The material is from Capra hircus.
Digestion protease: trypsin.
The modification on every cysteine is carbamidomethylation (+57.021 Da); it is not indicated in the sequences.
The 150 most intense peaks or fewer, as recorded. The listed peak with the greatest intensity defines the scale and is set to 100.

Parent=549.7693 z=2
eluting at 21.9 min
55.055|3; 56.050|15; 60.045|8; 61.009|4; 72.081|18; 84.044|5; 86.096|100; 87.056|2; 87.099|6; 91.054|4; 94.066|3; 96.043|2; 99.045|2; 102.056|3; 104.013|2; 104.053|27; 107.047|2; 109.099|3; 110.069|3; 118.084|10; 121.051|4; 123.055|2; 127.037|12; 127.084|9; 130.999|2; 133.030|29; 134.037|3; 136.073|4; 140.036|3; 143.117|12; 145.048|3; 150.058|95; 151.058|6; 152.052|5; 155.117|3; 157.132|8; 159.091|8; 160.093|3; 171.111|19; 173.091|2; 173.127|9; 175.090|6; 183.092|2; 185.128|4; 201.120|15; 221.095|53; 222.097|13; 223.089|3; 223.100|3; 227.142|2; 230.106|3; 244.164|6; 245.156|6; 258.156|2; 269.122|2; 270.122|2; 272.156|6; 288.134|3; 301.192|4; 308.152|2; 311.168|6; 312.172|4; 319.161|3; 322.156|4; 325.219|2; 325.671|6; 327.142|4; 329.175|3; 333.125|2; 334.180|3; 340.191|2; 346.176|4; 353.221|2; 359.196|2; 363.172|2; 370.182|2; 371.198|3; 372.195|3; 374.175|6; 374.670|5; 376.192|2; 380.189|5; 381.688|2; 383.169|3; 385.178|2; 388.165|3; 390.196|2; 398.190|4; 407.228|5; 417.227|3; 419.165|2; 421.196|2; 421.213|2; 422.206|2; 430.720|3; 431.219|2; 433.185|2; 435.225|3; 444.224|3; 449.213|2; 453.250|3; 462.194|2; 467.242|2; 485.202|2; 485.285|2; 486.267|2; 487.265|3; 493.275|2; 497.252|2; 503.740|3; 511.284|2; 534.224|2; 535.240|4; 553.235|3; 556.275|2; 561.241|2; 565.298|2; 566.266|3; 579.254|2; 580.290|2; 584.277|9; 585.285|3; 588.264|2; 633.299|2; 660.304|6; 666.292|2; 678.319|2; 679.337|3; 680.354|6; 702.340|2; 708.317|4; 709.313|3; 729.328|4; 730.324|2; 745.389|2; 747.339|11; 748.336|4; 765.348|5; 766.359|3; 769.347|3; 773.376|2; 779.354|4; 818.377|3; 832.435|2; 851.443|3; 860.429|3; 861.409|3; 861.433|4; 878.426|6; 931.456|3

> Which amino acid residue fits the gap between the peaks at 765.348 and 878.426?
The peaks are 113.078 apart, matching leucine or isoleucine (L/I) with residue mass 113.084.

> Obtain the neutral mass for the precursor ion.
1097.524 Da, from (m/z − 1.00728) × 2.

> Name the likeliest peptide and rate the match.
VAGTWYSLAM
How sure: near certain

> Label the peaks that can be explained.
imm. S = 60.045, imm. V = 72.081, imm. L/I = 86.096, imm. L/I isotope = 87.099, imm. M = 104.053, imm. Y = 136.073, a2 = 143.117, y1 = 150.058, internal-LA-CO = 157.132, imm. W = 159.091, b2 = 171.111, internal-SL-CO = 173.127, internal-LA = 185.128, internal-SL = 201.120, y2 = 221.095, y2 isotope = 222.097, y2 2nd isotope = 223.100, internal-TW-H2O = 270.122, internal-TW = 288.134, b4-H2O = 311.168, b4 = 329.175, y3 = 334.180, y4 = 421.213, b5-H2O = 497.252, y5-H2O = 566.266, y5 = 584.277, y5 isotope = 585.285, b6-H2O = 660.304, b6 = 678.319, b7-H2O = 747.339, b7-H2O isotope = 748.336, b7 = 765.348, b8-H2O = 860.429, b8-H2O isotope = 861.433, b8 = 878.426, b9-H2O = 931.456